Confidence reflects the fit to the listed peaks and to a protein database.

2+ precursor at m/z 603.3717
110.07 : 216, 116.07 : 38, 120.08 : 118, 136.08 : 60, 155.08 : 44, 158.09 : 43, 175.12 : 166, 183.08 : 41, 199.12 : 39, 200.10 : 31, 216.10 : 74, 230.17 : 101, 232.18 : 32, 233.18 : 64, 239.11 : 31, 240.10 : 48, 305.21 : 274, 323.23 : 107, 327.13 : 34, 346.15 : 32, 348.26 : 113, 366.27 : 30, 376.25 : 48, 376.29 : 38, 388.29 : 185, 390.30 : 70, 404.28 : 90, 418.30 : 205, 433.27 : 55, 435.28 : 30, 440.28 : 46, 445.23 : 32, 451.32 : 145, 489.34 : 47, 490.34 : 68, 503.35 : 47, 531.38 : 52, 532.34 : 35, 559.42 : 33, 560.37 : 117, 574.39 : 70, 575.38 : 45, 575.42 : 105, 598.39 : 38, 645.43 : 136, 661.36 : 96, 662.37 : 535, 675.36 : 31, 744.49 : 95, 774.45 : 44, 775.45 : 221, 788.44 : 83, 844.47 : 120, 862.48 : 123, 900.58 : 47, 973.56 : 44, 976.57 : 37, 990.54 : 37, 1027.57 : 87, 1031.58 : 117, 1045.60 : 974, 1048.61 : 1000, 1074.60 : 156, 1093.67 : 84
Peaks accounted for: 175.12 = y1 | 675.36 = y6 | 788.44 = y7 | 418.30 = b1 | 531.38 = b2 | 645.43 = b3 | 744.49 = b4 | 900.58 = b6 | 158.09 = y1-NH3 | 346.15 = y3-NH3 | 445.23 = y4-NH3 | 390.30 = a1 | 305.21 = tag ion
Peptide call: (tmtpro)-ILNVVGMR - highly likely
Modified residues: a TMTpro tag on the N-terminus | Molecular formula: C47[13C]7H97N13[15N]2O13S | Monoisotopic mass: 1204.7287 Da | Explained intensity: 17% | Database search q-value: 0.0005 | Species: Rattus norvegicus | Measured neutral mass: 1204.729 Da

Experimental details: Biological source: Rattus norvegicus. Protein digestion was performed with trypsin. Mass spectrometer: Q Exactive HF.